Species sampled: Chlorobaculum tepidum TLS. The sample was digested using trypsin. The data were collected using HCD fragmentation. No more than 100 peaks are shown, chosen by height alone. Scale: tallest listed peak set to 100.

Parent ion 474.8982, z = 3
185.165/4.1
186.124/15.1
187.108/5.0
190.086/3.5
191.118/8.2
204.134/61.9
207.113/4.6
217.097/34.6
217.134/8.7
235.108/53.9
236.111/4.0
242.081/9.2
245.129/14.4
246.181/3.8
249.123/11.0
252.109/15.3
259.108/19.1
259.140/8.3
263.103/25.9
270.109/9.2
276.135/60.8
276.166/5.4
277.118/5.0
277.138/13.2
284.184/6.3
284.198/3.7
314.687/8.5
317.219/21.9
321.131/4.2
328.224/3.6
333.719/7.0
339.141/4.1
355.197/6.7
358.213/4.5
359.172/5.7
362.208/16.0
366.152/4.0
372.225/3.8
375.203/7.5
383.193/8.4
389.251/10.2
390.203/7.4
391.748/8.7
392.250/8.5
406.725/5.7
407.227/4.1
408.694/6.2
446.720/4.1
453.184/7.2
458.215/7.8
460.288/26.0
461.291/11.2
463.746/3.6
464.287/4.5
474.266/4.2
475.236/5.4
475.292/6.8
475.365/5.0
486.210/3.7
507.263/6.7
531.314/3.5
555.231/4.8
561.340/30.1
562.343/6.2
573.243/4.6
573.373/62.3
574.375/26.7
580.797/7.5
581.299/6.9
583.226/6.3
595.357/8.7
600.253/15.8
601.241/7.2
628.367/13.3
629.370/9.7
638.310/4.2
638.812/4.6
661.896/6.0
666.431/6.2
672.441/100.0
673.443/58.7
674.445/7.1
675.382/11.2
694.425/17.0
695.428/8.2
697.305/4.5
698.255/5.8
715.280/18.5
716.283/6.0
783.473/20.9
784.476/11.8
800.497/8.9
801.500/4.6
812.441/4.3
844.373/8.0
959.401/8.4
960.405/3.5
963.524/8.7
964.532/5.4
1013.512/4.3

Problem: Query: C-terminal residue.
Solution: The residue is lysine (K).

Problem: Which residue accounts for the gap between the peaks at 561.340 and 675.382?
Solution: Spacing 114.042 -> asparagine (N), residue mass 114.043.

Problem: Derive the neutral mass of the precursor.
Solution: Mass (neutral) 1421.673 Da, computed as (m/z − 1.00728) × 3.

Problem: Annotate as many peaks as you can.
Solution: 204.134 is y2 | 317.219 is y3 | 464.287 is y4 | 561.340 is y5 | 675.382 is y6 | 812.441 is y7 | 406.725 is y7(2+) | 463.746 is y8(2+) | 1013.512 is y9 | 507.263 is y9(2+) | 580.797 is y10(2+) | 638.310 is y11(2+) | 263.103 is b2 | 959.401 is b8 | 186.124 is y2-H2O | 187.108 is y2-NH3 | 235.108 is a2 | 321.131 is SNH-H2O internal | 339.141 is SNH internal | 358.213 is PFI internal | 359.172 is NPF internal | 366.152 is NHN internal | 453.184 is SNHN internal | 486.210 is FSNH internal | 236.111 is a2 M+1 | 407.227 is y7(2+) M+1 | 562.343 is y5 M+1 | 581.299 is y10(2+) M+1 | 638.812 is y11(2+) M+1 | 960.405 is b8 M+1

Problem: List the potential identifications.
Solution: FDFSNHNPFIGK
Conf.: firm, 99%
Probably co-isolated: FQVLALTR (2+), giving 276.135 is b2 | 276.166 is y2 | 375.203 is b3 | 389.251 is y3 | 460.288 is y4 | 573.373 is y5 | 672.441 is y6 | 800.497 is y7